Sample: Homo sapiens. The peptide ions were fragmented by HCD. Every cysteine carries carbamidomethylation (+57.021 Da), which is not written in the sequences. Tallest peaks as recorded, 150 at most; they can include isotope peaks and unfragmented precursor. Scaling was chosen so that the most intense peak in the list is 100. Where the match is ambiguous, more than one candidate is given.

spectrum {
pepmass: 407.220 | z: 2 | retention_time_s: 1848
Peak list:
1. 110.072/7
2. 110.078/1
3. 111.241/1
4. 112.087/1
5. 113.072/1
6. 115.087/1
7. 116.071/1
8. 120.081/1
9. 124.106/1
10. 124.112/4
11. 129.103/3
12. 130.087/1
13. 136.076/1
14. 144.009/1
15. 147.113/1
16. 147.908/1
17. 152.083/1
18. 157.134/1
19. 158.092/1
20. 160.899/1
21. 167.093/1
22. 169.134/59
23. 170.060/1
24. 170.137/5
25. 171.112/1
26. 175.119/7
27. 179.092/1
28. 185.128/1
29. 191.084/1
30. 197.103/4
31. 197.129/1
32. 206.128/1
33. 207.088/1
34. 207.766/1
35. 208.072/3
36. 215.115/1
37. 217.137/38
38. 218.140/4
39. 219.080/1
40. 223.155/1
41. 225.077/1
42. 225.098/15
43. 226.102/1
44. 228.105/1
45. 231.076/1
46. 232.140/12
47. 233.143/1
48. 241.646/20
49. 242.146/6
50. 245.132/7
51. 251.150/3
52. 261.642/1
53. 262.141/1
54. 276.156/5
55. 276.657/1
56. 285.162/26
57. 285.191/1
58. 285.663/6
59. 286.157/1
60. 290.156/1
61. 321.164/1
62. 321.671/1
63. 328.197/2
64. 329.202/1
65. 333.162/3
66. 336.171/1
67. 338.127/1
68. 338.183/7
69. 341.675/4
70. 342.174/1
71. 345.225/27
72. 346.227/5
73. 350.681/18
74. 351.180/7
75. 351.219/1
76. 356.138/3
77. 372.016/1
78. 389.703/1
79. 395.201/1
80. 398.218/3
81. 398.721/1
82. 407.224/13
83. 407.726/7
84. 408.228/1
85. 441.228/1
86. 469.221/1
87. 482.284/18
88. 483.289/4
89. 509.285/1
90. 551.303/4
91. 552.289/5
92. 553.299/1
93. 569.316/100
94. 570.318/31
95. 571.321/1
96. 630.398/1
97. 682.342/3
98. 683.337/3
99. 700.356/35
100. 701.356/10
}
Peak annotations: y1 175.119, y2 232.140, y3 345.225, y4 482.284, y4++ 241.646, y5 569.316, y5++ 285.162, y6 700.356, y6++ 350.681, b2 245.132, b4 469.221, y1-NH3 158.092, y2-NH3 215.115, y3-NH3 328.197, y5-H2O 551.303, y5-NH3 552.289, y5-H2O++ 276.156, y6-H2O 682.342, y6-H2O++ 341.675, a2 217.137, a4 441.228, precursor-H2O++ 398.218, precursor++ 407.224, int LG 171.112, int MS-CO 191.084, int SH-CO 197.103, int SH-H2O 207.088, int MS 219.080, int HL-CO 223.155, int SH 225.098, int HL 251.150, int MSH-H2O 338.127, int SHL 338.183, int MSH 356.138, int SHLG 395.201, H immonium 110.072, R-NH3 immonium 112.087, a2 isotope 218.140, int SH isotope 226.102, y2 isotope 233.143, y4++ isotope 242.146, y5-H2O++ isotope 276.657, y5++ isotope 285.663, y3-NH3 isotope 329.202, y6-H2O++ isotope 342.174, y3 isotope 346.227, y6++ isotope 351.180, precursor-H2O++ isotope 398.721, precursor++ isotope 407.726, precursor++ 2nd isotope 408.228, y4 isotope 483.289, y5 isotope 570.318, y5 2nd isotope 571.321, y6 isotope 701.356
Ranked matches:
* LMSHLGR [90%]
Theoretical neutral mass: 812.4327 Da
Neutral mass: 812.425 Da